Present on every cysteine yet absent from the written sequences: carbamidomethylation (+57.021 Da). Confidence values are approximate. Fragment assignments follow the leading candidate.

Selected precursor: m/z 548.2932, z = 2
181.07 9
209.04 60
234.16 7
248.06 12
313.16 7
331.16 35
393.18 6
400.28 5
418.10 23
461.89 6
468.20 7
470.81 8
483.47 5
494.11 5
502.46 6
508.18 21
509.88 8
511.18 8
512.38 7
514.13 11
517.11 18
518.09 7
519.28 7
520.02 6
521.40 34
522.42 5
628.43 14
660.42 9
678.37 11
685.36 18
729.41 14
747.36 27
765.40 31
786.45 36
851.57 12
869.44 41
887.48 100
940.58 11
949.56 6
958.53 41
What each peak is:
181.07,a2
209.04,b2
234.16,y2
313.16,y3-H2O
331.16,y3
393.18,b4-H2O
400.28,y4-H2O
418.10,y4
468.20,b5
470.81,y10-H2O 2+
628.43,y6
660.42,b7-H2O
678.37,b7
685.36,y7
747.36,b8-H2O
765.40,b8
786.45,y8
887.48,y9
940.58,y10-H2O
949.56,b10
958.53,y10
Top hit: HATTGPLSPSK, secure
Modifications: none; Chemical formula: C47H78N14O16; Monoisotopic mass: 1094.5720 Da; Mass error: -0.2 ppm; Bonds covered: 9 of 10; Peptide ends: one end was not made by the enzyme; Residues the ladder does not order: P6-L7

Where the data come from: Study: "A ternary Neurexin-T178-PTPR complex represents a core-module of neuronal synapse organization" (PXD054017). The study's record names Mus musculus and Rattus norvegicus. Sample conditions: material: brain membrane fraction; treatment: affinity purification with anti-NXPH3; method: Orbitrap Elite, CID top10. The peptides come from proteins digested with trypsin. Fragmentation method: CID. Fragment masses are of low resolution, good to about 0.5 m/z.